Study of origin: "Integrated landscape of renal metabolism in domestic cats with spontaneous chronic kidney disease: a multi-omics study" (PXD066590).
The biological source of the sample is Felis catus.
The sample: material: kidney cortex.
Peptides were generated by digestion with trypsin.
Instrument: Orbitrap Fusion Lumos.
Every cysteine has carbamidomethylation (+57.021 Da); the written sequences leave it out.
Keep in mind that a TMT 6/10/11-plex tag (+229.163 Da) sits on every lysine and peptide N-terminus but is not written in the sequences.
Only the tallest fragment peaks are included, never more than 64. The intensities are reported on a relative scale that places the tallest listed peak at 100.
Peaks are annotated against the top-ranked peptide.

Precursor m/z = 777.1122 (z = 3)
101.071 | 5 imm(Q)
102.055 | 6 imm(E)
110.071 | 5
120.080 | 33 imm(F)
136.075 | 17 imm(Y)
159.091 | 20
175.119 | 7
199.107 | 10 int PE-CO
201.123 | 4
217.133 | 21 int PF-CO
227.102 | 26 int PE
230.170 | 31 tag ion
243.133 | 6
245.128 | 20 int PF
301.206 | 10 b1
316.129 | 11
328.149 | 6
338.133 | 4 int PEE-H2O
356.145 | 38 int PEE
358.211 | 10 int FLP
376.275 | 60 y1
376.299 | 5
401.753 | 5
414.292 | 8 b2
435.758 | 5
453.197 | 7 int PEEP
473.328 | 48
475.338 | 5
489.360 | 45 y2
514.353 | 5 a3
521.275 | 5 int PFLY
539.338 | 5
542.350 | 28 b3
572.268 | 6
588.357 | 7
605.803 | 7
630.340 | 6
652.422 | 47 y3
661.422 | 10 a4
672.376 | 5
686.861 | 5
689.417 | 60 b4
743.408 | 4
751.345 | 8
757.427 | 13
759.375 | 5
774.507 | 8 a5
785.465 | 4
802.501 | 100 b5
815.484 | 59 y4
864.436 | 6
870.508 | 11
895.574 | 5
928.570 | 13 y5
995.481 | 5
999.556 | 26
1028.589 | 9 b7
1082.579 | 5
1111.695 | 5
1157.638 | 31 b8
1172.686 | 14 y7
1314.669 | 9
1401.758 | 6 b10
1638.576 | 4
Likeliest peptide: AIQFLPEEPFLYYLK
Probability correct: 99%
Modifications: only the fixed ones | Elemental formula: C110[13C]8H175N19[15N]2O27 | Mass error: -1.2 ppm | Share of listed intensity explained: 73% | Bond coverage: 12 of 14 | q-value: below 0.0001 | From protein: Regulator of microtubule dynamics protein 2 (RMDN2, A0ABI7XH62) | Measured neutral mass: 2328.315 Da | Residues whose order the peaks leave open: P6-E7, P9-F10